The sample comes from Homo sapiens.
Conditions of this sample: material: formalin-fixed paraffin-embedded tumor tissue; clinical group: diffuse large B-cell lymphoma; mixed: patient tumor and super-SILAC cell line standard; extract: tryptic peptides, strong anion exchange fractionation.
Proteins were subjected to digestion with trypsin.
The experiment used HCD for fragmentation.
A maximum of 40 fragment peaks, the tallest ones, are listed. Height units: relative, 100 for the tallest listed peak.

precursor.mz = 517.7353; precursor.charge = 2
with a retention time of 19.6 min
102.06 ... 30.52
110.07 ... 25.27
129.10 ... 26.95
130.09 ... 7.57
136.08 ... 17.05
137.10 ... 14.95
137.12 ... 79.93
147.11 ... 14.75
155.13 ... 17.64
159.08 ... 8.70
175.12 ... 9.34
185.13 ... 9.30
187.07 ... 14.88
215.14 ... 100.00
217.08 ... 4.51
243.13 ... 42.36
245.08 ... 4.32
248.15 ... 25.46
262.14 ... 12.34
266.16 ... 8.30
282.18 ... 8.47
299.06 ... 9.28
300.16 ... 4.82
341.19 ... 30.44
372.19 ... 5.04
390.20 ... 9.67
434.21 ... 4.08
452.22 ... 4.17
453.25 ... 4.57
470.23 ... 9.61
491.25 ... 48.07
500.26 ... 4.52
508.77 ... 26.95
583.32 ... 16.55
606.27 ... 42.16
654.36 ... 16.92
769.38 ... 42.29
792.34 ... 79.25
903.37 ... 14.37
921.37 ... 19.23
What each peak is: 147.11 (y1+), 262.14 (y2+), 390.20 (y3+), 491.25 (y4+), 606.27 (y5+), 792.34 (y7+), 921.37 (y8+), 243.13 (b2+), 300.16 (b3+), 129.10 (y1-H2O+), 130.09 (y1-NH3+), 372.19 (y3-H2O+), 903.37 (y8-H2O+), 215.14 (a2+), 159.08 (internal EG-CO), 187.07 (internal EG), 217.08 (internal N(+0.98)T), 245.08 (internal EN(+0.98)), 102.06 (immonium E)
Peptide matches:
1) LEGEN(+0.98)TQDK (confidence 0.99)
Mods: deamidation on N5; Molecular formula: C41H67N11O20; Theoretical neutral mass: 1033.4564 Da; Mass error: -0.3 ppm; Share of listed intensity explained: 56%; Taxon: Homo sapiens; Observed mass: 1033.456 Da; Residues whose order the peaks leave open: none